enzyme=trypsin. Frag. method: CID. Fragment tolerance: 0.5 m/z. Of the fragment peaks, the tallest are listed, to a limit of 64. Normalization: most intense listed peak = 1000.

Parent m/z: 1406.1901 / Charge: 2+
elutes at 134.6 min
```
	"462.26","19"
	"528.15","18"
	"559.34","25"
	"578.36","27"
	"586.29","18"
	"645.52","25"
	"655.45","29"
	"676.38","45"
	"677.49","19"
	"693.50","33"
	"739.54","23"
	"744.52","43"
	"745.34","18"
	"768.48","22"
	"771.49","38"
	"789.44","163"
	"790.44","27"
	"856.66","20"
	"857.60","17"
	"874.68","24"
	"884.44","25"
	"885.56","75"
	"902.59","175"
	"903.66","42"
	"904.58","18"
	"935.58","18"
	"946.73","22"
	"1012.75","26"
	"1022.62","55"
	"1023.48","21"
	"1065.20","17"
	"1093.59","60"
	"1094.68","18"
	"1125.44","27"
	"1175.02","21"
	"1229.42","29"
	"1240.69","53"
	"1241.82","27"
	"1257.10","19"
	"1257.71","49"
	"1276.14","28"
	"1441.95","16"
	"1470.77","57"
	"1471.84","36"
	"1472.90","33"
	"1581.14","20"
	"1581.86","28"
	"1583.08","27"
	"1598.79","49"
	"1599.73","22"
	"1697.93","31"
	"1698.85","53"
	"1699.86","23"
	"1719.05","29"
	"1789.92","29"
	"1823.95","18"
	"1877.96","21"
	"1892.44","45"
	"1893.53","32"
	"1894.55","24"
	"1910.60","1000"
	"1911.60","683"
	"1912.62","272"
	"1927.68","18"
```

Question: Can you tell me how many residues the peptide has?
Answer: Residue count: 25.

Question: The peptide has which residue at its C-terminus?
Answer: K, lysine.

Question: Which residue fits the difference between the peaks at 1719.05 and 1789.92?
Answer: That is a gap of 70.87, so it matches alanine (A) (residue mass 71.04).

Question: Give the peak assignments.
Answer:
578.36: y5
693.50: y6
935.58: y8
1022.62: y9
1093.59: y10
1240.69: y11
1470.77: y13
1598.79: y14
1697.93: y15
902.59: b8
1719.05: b15
1789.92: b16
1581.86: y14-17
771.49: b7-18
884.44: b8-18
885.56: b8-17
874.68: a8
789.44: b7 or y7-17
903.66: b8 iso1
1023.48: y9 iso1
1094.68: y10 iso1
1241.82: y11 iso1
1471.84: y13 iso1
1599.73: y14 iso1

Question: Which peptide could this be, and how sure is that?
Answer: GQYDVLILPDVQTEFASELDSSEQK (0.99)

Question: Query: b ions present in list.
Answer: b8, b15 and b16.